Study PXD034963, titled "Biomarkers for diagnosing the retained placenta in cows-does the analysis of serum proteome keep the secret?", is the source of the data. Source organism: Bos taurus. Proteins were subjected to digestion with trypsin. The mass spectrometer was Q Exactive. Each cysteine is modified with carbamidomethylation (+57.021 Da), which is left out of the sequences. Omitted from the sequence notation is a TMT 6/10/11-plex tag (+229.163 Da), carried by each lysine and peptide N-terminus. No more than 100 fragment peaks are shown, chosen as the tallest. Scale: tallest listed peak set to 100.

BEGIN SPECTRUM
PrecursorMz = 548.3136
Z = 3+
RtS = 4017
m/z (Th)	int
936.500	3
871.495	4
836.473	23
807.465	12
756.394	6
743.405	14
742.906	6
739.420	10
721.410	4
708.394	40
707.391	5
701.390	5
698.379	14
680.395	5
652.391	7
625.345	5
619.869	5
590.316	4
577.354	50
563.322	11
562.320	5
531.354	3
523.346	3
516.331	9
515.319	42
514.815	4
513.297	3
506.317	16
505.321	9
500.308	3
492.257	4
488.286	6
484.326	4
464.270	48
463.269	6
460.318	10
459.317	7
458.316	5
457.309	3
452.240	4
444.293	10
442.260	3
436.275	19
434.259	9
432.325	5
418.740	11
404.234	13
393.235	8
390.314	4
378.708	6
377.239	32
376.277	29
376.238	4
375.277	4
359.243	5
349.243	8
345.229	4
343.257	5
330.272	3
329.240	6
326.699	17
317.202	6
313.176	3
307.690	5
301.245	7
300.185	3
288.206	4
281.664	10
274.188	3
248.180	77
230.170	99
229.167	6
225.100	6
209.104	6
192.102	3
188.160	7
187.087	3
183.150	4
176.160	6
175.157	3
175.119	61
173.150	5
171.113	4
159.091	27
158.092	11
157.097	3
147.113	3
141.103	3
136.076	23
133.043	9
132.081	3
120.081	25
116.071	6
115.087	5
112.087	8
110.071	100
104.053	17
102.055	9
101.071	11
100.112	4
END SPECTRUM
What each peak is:
104.05 M immonium
110.07 H immonium
112.09 R-NH3 immonium
136.08 Y immonium
158.09 y1-NH3
175.12 y1
230.17 intact tag
326.70 y6^2
393.24 b1
418.74 y8^2
444.29 y4
492.26 int PSHAV
506.32 b2
577.35 b3
652.39 y6
708.39 b4
721.41 y7-H2O
739.42 y7
807.47 b5
836.47 y8
Interpretation: YLAMVPSHAVVAR
Conf.: 99%
Modified residues: only the fixed ones; Molecular formula: C72[13C]4H124N19[15N]O18S; Intensity explained: 43%; Organism: Bos taurus; Cleavage: one end was not made by the enzyme